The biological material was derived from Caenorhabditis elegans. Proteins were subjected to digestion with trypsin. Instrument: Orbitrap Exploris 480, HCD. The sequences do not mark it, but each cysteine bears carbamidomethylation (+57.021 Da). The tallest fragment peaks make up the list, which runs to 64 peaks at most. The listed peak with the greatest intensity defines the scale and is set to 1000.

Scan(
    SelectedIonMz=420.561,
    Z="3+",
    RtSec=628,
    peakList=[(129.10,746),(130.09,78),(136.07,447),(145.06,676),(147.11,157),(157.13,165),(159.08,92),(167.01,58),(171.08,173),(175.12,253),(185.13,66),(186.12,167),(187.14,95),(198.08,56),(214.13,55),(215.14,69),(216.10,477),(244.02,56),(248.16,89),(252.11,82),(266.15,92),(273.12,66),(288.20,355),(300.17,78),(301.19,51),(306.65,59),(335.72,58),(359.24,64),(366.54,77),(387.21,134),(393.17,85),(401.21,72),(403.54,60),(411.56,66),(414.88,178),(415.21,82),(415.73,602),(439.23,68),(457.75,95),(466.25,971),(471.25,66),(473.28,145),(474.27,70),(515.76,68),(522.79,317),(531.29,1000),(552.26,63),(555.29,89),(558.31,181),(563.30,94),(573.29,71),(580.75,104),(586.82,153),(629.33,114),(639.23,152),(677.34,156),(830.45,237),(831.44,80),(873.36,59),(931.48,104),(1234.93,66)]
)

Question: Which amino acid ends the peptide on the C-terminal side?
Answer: R, that is, arginine.

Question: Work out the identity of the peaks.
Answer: 175.12: y1 | 531.29: y5 | 266.15: y5^2 | 387.21: y8^2 | 415.73: y9^2 | 931.48: y10 | 466.25: y10^2 | 522.79: y11^2 | 558.31: y12^2 | 586.82: y13^2 | 145.06: b2 | 216.10: b3 | 214.13: y2-H2O | 198.08: b3-H2O | 157.13: internal-AL-CO | 159.08: internal-TG | 185.13: internal-AL | 186.12: internal-GK | 187.14: internal-LT-CO | 215.14: internal-LT | 273.12: internal-TGGG | 300.17: internal-GGGK

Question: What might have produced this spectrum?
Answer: SGALTGGGKPTTGR (99%)